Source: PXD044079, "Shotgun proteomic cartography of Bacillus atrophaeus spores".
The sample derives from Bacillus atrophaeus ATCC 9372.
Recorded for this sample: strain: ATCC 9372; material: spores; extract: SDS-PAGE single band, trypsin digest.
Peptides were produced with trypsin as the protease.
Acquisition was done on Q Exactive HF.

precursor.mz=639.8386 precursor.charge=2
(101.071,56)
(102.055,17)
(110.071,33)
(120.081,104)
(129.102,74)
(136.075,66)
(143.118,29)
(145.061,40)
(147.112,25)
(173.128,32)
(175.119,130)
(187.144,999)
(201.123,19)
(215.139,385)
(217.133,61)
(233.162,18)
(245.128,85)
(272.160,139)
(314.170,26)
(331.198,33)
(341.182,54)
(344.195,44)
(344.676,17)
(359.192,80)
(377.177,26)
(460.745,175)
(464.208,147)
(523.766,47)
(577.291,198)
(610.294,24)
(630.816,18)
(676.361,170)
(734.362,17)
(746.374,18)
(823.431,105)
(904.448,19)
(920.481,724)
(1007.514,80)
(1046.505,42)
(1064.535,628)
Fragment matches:
120.08: Imm-F
145.06: internal GS
173.13: internal LS-CO
175.12: y(1)
187.14: a(2)
201.12: internal LS
215.14: b(2)
217.13: internal PF-CO
245.13: internal PF
272.16: b(3)
331.20: a(4)
341.18: b(4)-H2O
344.20: internal PFV
359.19: b(4)
377.18: y(3)
460.75: y(8)++
464.21: y(4)
523.77: y(10)-H2O++
577.29: y(5)
676.36: y(6)
823.43: y(7)
920.48: y(8)
1007.51: y(9)
1064.54: y(10)
Call: TLGSPFVLSSDR, 99%
PTMs: none
Theoretical neutral mass: 1277.6616 Da
Precursor mass error: +0.8 ppm
Intensity explained: 90%
Taxon: Bacillus atrophaeus
Precursor neutral mass: 1277.663 Da
Residues the ladder does not order: T1-L2, S10-D11